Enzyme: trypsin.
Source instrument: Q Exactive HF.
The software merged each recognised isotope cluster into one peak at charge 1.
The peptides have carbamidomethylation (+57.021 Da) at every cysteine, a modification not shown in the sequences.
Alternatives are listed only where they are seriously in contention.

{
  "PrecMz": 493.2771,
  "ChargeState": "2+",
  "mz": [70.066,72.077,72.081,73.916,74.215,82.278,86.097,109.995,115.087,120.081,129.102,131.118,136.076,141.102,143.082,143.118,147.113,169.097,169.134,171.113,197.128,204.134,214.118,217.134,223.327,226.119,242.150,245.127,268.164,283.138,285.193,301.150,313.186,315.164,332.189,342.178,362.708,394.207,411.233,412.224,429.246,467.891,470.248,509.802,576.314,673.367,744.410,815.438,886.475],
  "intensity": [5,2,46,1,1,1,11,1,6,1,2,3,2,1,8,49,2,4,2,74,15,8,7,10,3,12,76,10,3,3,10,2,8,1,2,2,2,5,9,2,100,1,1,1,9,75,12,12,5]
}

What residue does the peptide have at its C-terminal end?
Lysine (K).

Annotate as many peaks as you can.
[(70.066, "imm P"), (72.081, "imm V"), (115.087, "int. AA-CO"), (120.081, "imm F"), (129.102, "y1-H2O"), (141.102, "int. AP-CO"), (143.082, "int. AA"), (143.118, "a2"), (147.113, "y1"), (169.097, "int. AP"), (171.113, "b2"), (204.134, "y2"), (214.118, "int. AAA"), (217.134, "int. PF-CO"), (226.119, "int. PQ"), (242.150, "b3"), (245.127, "int. PF"), (283.138, "int. PQG"), (285.193, "a4"), (313.186, "b4"), (315.164, "y3-NH3"), (332.189, "y3"), (342.178, "int. PFP"), (411.233, "y4-H2O"), (429.246, "y4"), (576.314, "y5"), (673.367, "y6"), (744.410, "y7"), (815.438, "y8"), (886.475, "y9")]

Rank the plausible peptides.
#1 VAAAPFPQGK: 0.99

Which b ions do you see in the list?
b2, b3 and b4.

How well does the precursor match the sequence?
Referenced to the computed m/z of 493.2769, the error is +0.4 ppm.